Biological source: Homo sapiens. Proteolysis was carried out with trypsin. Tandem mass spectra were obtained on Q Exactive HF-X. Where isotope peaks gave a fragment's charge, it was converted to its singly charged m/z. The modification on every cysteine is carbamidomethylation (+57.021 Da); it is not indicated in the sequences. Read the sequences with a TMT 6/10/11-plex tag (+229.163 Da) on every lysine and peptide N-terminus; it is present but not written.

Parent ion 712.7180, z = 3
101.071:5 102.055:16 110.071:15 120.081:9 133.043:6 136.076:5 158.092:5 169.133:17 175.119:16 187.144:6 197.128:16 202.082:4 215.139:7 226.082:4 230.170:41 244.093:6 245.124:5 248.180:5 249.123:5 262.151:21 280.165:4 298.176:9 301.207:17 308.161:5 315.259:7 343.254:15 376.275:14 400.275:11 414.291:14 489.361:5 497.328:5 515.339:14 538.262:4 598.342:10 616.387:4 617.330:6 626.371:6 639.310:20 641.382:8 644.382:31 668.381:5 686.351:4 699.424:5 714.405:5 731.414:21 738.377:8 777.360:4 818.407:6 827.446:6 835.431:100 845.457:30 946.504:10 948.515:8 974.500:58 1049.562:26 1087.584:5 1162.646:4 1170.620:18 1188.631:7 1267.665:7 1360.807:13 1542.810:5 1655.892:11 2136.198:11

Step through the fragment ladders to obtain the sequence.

Since the precursor at m/z 712.7180 has charge 3+, its neutral mass is 2135.132 Da.

From the C-terminus, the y series, with water plus one proton (19.018) as its origin:
y1 175.119: +156.101 = R
y2 262.151: +87.032 = S
y4 538.262: +276.111 = a gap that could be E + F
y5 639.310: +101.048 = T
y6 738.377: +99.067 = V
y7 835.431: +97.054 = P
y8 948.515: +113.084 = L/I
y9 1049.562: +101.047 = T
y10 1162.646: +113.084 = L/I
Taking the last y ion from MH+ leaves 973.49 = residues not identified by this step

b ladder, read from the N-terminal end, beginning with a proton (1.007):
b1 343.254: +342.247 = L/I with the terminal +229.16
b2 414.291: +71.037 = A
b3 515.339: +101.048 = T
b4 644.382: +129.043 = maybe E
b5 731.414: +87.032 = S
b6 845.457: +114.043 = N
b7 974.500: +129.043 = E
b8 1087.584: +113.084 = L/I
b9 1188.631: +101.047 = T

From these steps alone: LAT[129.043 Da]SNELTLPVT[276.111 Da]SR. Leu and Ile weigh the same, so both are written L.

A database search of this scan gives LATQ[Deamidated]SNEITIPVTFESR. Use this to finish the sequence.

129.043: Q[Deamidated], 129.043 by calculation
276.111: FE, 276.111 by calculation
Whole peptide: calculated 2135.131 Da, measured 2135.132.

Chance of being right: 0.99
Ions assigned: 835.431 -> y7 | 974.500 -> b7 | 230.170 -> cleaved tag | 644.382 -> b4 | 845.457 -> b6 | 1049.562 -> y9 | 731.414 -> b5 | 262.151 -> y2 | 639.310 -> y5 | 1170.620 -> b9-H2O | 169.133 -> int. PV-CO | 102.055 -> Imm-E | 175.119 -> y1 | 197.128 -> int. PV | 343.254 -> b1 | 414.291 -> b2 | 515.339 -> b3 | 946.504 -> a7 | 120.081 -> Imm-F | 298.176 -> int. PVT | 738.377 -> y6 | 948.515 -> y8 | 315.259 -> a1 | 1188.631 -> b9 | 215.139 -> int. IT | 827.446 -> b6-H2O | 818.407 -> y7-NH3 | 626.371 -> b4-H2O | 187.144 -> int. IT-CO | 244.093 -> int. NE | 249.123 -> int. TF | 1087.584 -> b8 | 497.328 -> b3-H2O | 158.092 -> y1-NH3 | 245.124 -> y2-NH3 | 538.262 -> y4 | 226.082 -> int. NE-H2O | 280.165 -> int. PVT-H2O | 1162.646 -> y10 | 202.082 -> int. SN | 616.387 -> a4